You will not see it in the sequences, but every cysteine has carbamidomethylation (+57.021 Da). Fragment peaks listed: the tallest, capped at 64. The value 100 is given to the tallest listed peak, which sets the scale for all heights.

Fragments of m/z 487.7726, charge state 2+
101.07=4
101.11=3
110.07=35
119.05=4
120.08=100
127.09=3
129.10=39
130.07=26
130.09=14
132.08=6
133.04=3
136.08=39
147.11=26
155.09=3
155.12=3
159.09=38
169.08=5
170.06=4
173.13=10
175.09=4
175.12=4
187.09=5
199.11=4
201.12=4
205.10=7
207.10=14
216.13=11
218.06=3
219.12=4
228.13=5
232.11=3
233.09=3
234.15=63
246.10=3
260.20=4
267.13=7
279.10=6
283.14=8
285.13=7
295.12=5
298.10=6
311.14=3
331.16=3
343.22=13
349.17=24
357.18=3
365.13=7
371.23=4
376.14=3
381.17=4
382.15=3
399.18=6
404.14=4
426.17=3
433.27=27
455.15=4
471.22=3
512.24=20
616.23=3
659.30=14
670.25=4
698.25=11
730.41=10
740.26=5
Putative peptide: MLNLDQIK (confidence 90%)
Chemical formula: C42H75N11O13S
Monoisotopic mass: 973.5267 Da
Precursor error: +4.1 ppm
Bonds covered: 3 of 7
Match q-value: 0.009
Precursor neutral mass: 973.531 Da
Residues whose order the peaks leave open: M1-L2, N3-Q6
Explained peaks: {"imm(Q)": 101.07, "imm(K)": 101.11, "y1-H2O": 129.10, "y1-NH3": 130.09, "y1": 147.11, "y2": 260.20, "y3-NH3": 371.23, "y6": 730.41}
Another precursor seems to contribute: NFHCGWFYDSK/3 at m/z 487.54, with y2 234.15, y3 349.17, b3 399.18, y4 512.24, b5 616.23, y5 659.30

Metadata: Enzyme used for proteolysis: trypsin. Mass spectrometer: Q Exactive.